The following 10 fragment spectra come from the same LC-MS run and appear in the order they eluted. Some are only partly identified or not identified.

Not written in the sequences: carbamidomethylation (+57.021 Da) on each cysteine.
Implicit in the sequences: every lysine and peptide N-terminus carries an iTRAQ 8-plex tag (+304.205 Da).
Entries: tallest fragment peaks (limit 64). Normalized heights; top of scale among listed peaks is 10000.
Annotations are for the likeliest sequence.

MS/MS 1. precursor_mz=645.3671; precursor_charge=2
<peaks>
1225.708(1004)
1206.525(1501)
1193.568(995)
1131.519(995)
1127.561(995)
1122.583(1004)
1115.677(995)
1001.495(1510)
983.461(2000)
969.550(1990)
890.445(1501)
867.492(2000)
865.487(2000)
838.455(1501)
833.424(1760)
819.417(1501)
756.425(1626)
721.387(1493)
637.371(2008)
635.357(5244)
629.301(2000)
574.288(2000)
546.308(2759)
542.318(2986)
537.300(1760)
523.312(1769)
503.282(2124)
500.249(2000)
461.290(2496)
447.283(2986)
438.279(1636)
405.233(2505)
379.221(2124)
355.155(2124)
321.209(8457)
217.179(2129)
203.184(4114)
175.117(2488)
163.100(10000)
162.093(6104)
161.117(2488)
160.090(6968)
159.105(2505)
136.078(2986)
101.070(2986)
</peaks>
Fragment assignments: no assignments
Shortlist: unassigned

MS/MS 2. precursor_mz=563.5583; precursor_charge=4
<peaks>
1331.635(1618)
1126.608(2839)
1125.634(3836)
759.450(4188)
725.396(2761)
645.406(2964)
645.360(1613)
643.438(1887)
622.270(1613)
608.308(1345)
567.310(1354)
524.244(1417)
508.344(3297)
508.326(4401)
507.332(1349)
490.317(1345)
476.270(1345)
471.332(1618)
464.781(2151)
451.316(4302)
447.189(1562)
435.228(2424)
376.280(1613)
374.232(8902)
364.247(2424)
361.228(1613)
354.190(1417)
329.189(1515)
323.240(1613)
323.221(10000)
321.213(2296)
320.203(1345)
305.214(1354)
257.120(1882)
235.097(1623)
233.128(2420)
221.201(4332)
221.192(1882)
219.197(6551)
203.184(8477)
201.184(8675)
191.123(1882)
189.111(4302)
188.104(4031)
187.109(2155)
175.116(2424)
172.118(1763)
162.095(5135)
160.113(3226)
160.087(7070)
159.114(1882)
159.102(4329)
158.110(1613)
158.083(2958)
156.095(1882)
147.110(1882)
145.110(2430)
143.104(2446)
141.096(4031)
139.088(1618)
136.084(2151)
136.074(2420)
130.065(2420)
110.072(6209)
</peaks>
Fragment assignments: no assignments
Shortlist: unidentified

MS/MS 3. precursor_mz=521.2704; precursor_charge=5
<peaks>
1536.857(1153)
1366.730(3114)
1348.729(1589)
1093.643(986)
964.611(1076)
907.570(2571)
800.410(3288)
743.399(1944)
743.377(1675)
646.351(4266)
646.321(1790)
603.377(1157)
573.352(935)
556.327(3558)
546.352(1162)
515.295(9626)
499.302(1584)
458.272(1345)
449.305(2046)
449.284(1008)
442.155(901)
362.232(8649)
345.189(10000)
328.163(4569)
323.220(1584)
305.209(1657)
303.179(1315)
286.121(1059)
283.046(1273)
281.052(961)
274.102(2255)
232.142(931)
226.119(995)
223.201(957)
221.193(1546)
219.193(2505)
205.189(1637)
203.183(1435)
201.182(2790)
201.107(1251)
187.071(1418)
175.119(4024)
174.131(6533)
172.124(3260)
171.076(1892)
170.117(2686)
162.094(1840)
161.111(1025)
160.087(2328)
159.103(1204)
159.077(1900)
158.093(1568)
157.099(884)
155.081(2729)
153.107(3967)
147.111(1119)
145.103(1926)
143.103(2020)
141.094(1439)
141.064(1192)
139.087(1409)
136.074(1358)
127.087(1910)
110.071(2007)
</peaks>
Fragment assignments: no assignments
Shortlist: unknown

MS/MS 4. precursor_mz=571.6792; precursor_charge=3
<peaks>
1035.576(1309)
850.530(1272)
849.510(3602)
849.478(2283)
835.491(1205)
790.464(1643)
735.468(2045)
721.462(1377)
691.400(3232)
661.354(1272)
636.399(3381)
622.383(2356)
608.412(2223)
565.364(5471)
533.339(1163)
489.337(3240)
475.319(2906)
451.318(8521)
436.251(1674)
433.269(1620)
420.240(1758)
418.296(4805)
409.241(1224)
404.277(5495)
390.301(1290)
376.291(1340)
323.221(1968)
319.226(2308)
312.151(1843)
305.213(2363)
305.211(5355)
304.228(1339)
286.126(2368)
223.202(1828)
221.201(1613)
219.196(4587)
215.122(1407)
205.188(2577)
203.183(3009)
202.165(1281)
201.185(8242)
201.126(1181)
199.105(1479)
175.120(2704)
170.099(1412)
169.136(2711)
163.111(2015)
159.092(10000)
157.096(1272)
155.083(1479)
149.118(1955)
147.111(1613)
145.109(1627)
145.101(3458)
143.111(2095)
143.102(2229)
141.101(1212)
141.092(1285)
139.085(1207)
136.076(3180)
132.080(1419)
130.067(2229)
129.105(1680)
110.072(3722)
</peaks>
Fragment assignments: no assignments
Shortlist: not identified

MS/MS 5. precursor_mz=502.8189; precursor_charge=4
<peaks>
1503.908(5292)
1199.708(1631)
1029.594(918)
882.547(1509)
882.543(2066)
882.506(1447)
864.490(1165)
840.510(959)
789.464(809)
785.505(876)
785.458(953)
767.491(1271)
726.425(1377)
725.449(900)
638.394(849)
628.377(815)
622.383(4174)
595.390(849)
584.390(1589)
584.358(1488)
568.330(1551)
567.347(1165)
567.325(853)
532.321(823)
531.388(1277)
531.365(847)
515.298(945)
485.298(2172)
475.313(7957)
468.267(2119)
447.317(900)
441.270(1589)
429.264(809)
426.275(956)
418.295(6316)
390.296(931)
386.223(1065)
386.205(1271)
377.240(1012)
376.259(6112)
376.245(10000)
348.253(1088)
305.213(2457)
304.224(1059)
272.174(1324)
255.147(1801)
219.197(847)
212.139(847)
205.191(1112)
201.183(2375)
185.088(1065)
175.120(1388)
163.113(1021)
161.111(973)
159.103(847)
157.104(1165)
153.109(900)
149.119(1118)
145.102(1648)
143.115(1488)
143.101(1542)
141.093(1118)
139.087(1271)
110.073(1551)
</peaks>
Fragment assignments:
175.120: y1 +R
532.321: y6++
418.295: b1 +I
531.388: b2 +L
390.296: a1
305.213: tag ion
Shortlist:
#1 ILLSTLDLDKLR [unlikely]

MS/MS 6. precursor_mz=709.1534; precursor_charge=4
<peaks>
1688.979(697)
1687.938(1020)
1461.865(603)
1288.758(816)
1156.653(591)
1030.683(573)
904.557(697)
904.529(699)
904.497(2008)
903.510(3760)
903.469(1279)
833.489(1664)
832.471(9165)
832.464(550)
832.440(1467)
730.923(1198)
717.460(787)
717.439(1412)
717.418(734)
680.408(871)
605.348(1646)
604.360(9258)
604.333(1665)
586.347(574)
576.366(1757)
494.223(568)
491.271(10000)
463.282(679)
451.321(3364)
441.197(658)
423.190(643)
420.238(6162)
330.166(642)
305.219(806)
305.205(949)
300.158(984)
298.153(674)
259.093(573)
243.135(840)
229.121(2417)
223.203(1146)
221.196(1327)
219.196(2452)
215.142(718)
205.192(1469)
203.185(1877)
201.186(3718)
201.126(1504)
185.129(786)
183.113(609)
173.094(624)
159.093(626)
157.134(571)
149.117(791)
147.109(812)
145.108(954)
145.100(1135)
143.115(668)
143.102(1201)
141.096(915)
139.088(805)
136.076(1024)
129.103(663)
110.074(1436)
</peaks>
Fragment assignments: no assignments
Shortlist: no reliable match

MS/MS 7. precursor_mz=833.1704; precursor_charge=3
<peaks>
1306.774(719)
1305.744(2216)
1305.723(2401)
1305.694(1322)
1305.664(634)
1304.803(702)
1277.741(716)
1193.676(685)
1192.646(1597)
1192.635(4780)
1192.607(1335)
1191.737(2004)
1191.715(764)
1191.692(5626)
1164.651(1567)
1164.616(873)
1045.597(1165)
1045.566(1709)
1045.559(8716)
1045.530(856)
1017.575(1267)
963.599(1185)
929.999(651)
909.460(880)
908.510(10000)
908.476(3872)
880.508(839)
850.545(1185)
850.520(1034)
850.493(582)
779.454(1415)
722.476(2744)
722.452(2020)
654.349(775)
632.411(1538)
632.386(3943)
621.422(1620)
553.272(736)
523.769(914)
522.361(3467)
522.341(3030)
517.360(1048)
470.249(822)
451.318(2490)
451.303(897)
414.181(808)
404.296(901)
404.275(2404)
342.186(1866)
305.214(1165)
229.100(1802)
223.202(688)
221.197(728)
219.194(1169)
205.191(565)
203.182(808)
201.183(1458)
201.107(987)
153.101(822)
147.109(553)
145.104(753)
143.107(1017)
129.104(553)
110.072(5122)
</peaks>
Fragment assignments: no assignments
Shortlist: unidentified
Seems to contain ions of: VLDFEHFLPMLQTVAK, 3+, precursor 832.81. Ions: y1 451.318, y3 621.422, y4 722.476, b6 1045.559, y8 1191.715, b7 1192.635, b8 1305.723

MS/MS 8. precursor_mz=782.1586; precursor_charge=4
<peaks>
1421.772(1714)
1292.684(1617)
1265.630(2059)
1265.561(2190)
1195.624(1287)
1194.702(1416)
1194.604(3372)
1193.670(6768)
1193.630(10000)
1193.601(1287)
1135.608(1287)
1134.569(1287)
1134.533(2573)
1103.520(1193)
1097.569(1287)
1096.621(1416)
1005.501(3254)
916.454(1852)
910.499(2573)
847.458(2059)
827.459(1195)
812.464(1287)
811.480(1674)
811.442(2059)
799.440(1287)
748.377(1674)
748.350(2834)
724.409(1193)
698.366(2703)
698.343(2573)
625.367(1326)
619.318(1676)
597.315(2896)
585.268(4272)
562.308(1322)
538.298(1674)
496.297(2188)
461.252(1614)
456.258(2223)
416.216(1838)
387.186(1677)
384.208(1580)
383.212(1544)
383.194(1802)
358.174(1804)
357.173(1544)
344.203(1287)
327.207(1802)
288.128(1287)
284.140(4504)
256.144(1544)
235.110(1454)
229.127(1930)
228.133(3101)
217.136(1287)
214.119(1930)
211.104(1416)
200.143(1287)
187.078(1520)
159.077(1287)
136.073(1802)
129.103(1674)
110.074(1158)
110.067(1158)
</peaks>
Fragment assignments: no assignments
Shortlist: unknown

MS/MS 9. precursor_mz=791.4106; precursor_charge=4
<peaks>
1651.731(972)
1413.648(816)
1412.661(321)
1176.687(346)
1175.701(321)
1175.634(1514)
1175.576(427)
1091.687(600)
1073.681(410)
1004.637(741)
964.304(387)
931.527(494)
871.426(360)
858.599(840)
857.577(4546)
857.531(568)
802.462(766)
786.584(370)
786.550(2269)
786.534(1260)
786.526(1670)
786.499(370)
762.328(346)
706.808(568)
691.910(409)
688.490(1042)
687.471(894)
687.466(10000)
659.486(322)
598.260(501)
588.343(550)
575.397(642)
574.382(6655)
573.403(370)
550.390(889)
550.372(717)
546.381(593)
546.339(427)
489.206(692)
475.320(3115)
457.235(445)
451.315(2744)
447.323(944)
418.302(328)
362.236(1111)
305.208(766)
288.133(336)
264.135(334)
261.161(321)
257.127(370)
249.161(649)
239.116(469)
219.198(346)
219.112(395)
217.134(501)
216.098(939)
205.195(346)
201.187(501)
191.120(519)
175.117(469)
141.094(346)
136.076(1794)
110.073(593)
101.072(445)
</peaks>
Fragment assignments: no assignments
Shortlist: no reliable match

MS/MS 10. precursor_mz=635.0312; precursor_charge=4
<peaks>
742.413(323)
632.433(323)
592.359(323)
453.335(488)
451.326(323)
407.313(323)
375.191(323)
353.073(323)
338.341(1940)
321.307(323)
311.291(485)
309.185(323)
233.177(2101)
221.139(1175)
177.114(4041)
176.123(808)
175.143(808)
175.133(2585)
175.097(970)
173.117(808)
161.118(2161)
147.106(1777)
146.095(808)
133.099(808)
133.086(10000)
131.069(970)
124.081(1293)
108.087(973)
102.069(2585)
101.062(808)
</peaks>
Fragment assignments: no assignments
Shortlist: not identified

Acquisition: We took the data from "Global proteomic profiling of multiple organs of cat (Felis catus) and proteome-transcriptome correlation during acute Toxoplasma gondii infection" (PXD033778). Derived from Felis catus. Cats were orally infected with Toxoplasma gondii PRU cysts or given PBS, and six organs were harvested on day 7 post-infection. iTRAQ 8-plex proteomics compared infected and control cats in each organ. Conditions of this sample: time: 7 days post-infection. enzyme=trypsin. Which instrument? TripleTOF 5600.